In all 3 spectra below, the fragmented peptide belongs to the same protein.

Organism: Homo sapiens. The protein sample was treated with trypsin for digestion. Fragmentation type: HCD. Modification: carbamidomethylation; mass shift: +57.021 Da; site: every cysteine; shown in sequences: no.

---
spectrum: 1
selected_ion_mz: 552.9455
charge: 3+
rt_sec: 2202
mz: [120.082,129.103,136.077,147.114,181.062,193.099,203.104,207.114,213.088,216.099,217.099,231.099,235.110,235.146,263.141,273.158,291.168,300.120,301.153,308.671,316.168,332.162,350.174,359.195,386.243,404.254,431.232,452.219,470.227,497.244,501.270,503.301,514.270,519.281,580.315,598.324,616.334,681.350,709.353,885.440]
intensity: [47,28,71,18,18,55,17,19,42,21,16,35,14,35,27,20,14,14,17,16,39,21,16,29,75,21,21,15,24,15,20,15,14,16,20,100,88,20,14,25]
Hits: {"FSVYVTESQPDLSGK": "very strong"}
Fragment annotation: 120.082 = immonium F | 129.103 = y1-H2O | 136.077 = immonium Y | 147.114 = y1 | 203.104 = int TE-CO | 207.114 = a2 | 213.088 = int PD | 216.099 = int SQ | 217.099 = b2-H2O | 231.099 = int TE | 235.110 = b2 | 235.146 = int VY-CO | 263.141 = int VY | 273.158 = y3-H2O | 291.168 = y3 | 308.671 = y6²⁺ | 316.168 = b3-H2O | 332.162 = int SVY-H2O | 350.174 = int SVY | 386.243 = y4-H2O | 404.254 = y4 | 470.227 = int PDLSG | 497.244 = b4 | 501.270 = y5-H2O | 519.281 = y5 | 598.324 = y6-H2O | 616.334 = y6

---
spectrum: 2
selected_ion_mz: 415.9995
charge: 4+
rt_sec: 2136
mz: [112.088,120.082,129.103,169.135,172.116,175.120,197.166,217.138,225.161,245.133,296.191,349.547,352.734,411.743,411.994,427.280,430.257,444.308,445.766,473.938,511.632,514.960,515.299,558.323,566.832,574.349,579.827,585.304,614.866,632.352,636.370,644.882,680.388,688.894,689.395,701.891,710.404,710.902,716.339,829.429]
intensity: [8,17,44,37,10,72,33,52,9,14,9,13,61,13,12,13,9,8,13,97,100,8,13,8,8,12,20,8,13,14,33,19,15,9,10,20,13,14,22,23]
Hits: {"KIMIERGELFLRR": "very strong"}
Fragment annotation: 112.088 = immonium R-NH3 | 120.082 = immonium F | 175.120 = y1 | 217.138 = int IM-CO | 225.161 = b2-NH3 | 245.133 = int IM | 296.191 = y4²⁺ | 349.547 = y8³⁺ | 352.734 = y5²⁺ | 411.743 = precursor-NH3⁴⁺ | 411.994 = precursor-NH3⁴⁺ M+1 | 427.280 = y3-NH3 | 430.257 = y10³⁺ | 444.308 = y3 | 445.766 = y7²⁺ | 473.938 = y11³⁺ | 511.632 = y12³⁺ | 515.299 = y8-NH3²⁺ | 574.349 = y4-NH3 | 579.827 = y9-NH3²⁺ | 636.370 = y10-NH3²⁺ | 644.882 = y10²⁺ | 701.891 = y11-NH3²⁺ | 710.404 = y11²⁺ | 710.902 = y11²⁺ M+1

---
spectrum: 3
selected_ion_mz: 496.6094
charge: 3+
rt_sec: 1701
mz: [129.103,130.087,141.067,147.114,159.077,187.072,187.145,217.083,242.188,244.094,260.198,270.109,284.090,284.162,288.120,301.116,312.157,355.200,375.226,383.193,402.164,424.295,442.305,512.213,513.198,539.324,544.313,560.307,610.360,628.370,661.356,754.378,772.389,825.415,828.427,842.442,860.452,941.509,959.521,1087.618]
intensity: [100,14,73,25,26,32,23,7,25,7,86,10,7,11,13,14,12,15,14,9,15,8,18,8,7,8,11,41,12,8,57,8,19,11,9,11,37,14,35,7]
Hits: {"ADTLKVAQTGQDLK": "very strong"}
Fragment annotation: 129.103 = y1-H2O | 130.087 = y1-NH3 | 147.114 = y1 | 159.077 = a2 | 187.072 = b2 | 217.083 = int DT | 242.188 = y2-H2O | 244.094 = int QD | 260.198 = y2 | 270.109 = b3-H2O | 288.120 = b3 | 301.116 = int GQD | 375.226 = y3 | 383.193 = b4-H2O | 402.164 = int TGQD | 442.305 = int TLKV | 544.313 = y10²⁺ | 560.307 = y5 | 610.360 = b6-H2O | 628.370 = b6 | 661.356 = y6 | 772.389 = y7-NH3 | 842.442 = y8-H2O | 860.452 = y8 | 941.509 = y9-H2O | 959.521 = y9 | 1087.618 = y10

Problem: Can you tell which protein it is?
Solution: Translation initiation factor eIF2B subunit alpha (EIF2B1, Q14232).

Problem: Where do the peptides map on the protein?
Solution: KIMIERGELFLRR (91-103), FSVYVTESQPDLSGK (148-162), ADTLKVAQTGQDLK (254-267).

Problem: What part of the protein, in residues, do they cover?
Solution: 42 of its 305 residues (14%).